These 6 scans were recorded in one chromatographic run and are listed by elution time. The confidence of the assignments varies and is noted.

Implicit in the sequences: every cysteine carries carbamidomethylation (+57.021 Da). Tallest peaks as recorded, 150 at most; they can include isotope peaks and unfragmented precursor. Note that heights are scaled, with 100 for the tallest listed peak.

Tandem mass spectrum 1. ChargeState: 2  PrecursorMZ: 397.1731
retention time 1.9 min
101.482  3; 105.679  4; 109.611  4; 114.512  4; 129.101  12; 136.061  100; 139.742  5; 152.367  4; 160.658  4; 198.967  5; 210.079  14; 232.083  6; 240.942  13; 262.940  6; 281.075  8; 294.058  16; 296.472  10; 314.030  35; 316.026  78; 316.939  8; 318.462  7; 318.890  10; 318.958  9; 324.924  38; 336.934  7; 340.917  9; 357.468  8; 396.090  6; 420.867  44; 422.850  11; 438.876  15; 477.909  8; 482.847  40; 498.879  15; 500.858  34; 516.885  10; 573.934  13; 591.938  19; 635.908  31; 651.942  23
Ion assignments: none
Putative IDs: no peptide assigned
Observed mass: 792.332 Da

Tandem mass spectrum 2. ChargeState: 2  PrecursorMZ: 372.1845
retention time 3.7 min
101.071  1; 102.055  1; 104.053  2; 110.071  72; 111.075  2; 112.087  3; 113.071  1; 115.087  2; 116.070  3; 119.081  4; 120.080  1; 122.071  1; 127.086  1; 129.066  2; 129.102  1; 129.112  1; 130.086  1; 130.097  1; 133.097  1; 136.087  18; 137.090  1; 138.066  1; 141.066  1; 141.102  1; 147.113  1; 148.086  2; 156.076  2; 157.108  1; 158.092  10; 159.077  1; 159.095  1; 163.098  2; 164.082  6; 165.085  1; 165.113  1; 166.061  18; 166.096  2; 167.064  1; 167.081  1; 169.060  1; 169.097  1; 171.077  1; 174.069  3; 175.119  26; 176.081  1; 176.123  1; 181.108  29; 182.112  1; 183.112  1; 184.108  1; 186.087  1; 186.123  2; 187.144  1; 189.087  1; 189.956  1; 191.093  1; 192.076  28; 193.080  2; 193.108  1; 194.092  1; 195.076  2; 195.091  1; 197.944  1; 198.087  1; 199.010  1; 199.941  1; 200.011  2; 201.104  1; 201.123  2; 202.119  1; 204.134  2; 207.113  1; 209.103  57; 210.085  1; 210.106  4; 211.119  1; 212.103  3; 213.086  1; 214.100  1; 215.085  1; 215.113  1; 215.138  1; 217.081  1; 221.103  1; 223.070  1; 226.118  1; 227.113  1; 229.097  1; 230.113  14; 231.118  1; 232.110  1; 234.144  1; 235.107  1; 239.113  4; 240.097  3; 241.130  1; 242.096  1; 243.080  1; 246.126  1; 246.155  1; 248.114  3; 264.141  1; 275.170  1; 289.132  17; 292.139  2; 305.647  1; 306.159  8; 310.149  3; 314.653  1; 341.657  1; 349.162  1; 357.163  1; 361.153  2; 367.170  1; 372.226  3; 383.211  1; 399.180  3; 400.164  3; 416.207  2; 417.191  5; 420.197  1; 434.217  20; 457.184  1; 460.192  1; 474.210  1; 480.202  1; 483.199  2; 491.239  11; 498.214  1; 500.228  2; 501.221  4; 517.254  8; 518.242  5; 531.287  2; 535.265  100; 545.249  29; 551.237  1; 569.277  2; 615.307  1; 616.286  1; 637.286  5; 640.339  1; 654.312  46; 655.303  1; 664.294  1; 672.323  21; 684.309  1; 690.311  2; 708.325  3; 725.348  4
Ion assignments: 175.119 y_1; 246.155 y_2; 434.217 y_4; 535.265 y_5; 672.323 y_6; 209.103 b_2; 310.149 b_3; 367.170 b_4; 498.214 b_5; 157.108 y_1-H2O; 158.092 y_1-NH3; 416.207 y_4-H2O; 417.191 y_4-NH3; 517.254 y_5-H2O; 518.242 y_5-NH3; 654.312 y_6-H2O; 655.303 y_6-NH3; 191.093 b_2-H2O; 292.139 b_3-H2O; 349.162 b_4-H2O; 480.202 b_5-H2O; 551.237 b_6-H2O; 181.108 a_2; 141.066 internal-TG-H2O; 159.077 internal-TG; 211.119 internal-HT-CO; 221.103 internal-HT-H2O; 239.113 internal-HT; 361.153 internal-TGMA; 104.053 imm M; 110.071 imm H; 112.087 imm R-NH3; 129.112 imm R; 111.075 imm H iso1; 159.095 y_1-NH3 iso1; 176.123 y_1 iso1; 182.112 a_2 iso1; 210.106 b_2 iso1
Putative IDs: {"AHTGMAR": "80%", "something unlisted": "20%"}
Observed mass: 742.354 Da

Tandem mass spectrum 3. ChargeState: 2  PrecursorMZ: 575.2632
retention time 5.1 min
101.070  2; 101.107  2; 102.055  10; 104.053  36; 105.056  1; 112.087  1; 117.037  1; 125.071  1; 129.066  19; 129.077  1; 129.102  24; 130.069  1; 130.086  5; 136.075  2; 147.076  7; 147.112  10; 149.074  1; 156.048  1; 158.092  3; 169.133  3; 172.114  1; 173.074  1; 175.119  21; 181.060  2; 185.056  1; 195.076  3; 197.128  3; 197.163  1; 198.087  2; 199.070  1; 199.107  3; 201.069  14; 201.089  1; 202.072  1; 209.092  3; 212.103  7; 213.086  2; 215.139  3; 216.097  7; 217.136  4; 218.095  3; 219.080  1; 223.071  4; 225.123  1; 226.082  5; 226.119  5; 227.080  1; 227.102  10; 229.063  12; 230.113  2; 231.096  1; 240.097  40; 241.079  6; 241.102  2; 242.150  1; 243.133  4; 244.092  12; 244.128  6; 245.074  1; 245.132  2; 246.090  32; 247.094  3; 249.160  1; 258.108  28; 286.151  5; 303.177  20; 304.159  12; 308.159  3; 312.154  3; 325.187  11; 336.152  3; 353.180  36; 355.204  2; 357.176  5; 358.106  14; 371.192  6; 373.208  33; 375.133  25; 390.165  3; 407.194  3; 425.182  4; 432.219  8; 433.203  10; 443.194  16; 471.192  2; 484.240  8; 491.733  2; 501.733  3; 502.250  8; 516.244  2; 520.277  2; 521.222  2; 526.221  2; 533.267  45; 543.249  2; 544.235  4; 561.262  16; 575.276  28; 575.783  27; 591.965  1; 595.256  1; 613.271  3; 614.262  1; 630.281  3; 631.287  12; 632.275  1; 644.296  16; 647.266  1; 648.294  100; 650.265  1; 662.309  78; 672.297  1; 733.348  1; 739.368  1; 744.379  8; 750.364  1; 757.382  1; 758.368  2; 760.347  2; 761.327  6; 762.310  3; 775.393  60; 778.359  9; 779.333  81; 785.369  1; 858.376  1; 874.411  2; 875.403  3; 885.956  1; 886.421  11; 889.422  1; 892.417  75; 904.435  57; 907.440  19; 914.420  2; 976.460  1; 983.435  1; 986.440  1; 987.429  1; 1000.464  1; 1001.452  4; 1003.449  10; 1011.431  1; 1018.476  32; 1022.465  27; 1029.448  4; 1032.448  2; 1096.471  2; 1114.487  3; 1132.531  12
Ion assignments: 175.119 y_1; 303.177 y_2; 432.219 y_3; 533.267 y_4; 662.309 y_5; 775.393 y_6; 904.435 y_7; 1018.476 y_8; 246.090 b_2; 375.133 b_3; 158.092 y_1-NH3; 286.151 y_2-NH3; 516.244 y_4-NH3; 644.296 y_5-H2O; 757.382 y_6-H2O; 758.368 y_6-NH3; 886.421 y_7-H2O; 1000.464 y_8-H2O; 1001.452 y_8-NH3; 229.063 b_2-NH3; 358.106 b_3-NH3; 471.192 b_4-NH3; 218.095 a_2; 357.176 internal-NEL; 101.070 imm Q; 102.055 imm E; 104.053 imm M; 112.087 imm R-NH3; 105.056 imm M iso1; 247.094 b_2 iso1
Putative IDs: {"MNELETEQR": "99%"}
Elemental formula: C45H76N14O19S
Observed mass: 1148.512 Da
Residues whose order the peaks leave open: none

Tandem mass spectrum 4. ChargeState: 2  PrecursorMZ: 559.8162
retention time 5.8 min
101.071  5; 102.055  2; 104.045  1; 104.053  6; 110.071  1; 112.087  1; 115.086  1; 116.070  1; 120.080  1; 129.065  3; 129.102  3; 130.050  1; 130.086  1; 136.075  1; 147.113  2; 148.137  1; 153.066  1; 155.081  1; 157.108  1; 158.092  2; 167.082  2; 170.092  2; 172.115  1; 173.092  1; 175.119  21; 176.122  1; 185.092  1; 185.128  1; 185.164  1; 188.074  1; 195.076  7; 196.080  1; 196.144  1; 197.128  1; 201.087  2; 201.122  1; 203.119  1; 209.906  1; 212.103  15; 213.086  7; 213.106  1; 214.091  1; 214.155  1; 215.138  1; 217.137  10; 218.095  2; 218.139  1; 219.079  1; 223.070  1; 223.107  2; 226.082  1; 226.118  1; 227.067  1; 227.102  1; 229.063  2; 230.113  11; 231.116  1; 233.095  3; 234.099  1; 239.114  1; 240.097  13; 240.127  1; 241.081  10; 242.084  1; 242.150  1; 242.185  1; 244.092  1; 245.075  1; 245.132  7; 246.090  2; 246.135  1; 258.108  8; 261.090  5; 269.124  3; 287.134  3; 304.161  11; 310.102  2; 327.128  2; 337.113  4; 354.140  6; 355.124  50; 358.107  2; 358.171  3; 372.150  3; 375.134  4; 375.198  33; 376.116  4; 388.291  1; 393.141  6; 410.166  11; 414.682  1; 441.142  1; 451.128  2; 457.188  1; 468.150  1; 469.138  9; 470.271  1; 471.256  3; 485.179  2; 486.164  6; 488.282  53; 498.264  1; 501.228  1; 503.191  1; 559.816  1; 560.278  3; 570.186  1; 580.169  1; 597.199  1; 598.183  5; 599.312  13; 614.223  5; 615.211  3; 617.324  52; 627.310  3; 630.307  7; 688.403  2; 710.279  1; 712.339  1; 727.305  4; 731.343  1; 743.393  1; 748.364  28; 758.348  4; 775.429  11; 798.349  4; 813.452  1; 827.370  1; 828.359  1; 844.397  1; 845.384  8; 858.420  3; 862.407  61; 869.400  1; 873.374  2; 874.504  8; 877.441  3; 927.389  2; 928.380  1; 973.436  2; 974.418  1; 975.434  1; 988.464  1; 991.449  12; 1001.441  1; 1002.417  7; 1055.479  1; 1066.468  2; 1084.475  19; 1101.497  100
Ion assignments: none
Putative IDs: unknown
Observed mass: 1117.618 Da

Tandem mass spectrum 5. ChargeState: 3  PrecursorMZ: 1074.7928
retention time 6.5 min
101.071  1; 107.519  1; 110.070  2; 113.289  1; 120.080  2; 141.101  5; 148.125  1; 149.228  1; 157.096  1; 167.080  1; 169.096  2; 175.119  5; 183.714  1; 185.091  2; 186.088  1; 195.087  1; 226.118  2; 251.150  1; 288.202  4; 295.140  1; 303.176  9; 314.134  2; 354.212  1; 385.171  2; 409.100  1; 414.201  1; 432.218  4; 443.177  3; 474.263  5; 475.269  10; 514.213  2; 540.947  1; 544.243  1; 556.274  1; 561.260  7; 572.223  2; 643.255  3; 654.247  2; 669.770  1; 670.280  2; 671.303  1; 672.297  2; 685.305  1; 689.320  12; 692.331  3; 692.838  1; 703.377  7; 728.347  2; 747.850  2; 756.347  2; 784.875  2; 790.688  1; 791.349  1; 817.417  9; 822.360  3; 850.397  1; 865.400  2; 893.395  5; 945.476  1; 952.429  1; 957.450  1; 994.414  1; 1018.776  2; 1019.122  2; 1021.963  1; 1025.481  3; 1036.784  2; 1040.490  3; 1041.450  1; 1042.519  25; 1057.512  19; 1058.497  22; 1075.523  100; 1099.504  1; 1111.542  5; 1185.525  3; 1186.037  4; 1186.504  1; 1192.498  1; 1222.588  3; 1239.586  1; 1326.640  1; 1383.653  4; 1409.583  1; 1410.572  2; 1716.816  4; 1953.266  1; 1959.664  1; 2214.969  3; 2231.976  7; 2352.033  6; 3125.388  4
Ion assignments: none
Putative IDs: no reliable match
Observed mass: 3221.357 Da

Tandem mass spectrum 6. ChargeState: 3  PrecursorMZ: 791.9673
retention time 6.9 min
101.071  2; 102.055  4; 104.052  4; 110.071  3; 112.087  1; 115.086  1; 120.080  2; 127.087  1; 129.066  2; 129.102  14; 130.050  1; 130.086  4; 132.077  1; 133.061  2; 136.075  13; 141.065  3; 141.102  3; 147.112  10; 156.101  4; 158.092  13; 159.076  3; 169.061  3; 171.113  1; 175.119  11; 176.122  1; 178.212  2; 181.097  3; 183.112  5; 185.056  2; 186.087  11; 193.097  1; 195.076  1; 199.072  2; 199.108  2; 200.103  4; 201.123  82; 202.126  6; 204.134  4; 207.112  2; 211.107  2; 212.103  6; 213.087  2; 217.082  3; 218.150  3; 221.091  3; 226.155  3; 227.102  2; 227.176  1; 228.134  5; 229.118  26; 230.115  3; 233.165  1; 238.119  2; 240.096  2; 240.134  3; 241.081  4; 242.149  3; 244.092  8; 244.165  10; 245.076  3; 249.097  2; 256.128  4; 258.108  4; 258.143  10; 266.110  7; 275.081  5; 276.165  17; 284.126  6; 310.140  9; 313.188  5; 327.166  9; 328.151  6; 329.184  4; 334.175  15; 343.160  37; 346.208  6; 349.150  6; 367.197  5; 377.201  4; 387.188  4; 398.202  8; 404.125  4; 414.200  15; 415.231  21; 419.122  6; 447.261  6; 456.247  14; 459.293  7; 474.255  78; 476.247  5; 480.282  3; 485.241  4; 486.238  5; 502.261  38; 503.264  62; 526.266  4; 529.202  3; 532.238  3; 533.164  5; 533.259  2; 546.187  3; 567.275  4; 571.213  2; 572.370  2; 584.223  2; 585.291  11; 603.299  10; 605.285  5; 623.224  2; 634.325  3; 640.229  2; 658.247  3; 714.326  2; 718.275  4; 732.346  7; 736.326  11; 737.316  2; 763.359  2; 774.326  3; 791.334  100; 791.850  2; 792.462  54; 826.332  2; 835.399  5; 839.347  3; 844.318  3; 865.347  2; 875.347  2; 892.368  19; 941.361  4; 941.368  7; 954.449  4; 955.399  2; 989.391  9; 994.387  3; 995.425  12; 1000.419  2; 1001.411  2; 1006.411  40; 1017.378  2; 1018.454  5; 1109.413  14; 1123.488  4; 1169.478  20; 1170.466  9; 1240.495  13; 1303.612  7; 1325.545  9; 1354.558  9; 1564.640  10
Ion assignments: none
Putative IDs: not identified
Observed mass: 2372.880 Da

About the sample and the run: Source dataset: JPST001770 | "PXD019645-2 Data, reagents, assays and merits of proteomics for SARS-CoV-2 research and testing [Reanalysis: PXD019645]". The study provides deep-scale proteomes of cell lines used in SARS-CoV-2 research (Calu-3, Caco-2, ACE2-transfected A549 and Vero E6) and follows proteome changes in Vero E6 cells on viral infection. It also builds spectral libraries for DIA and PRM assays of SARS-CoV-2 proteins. The protease used was trypsin. Mass spectrometer used: Orbitrap Fusion Lumos.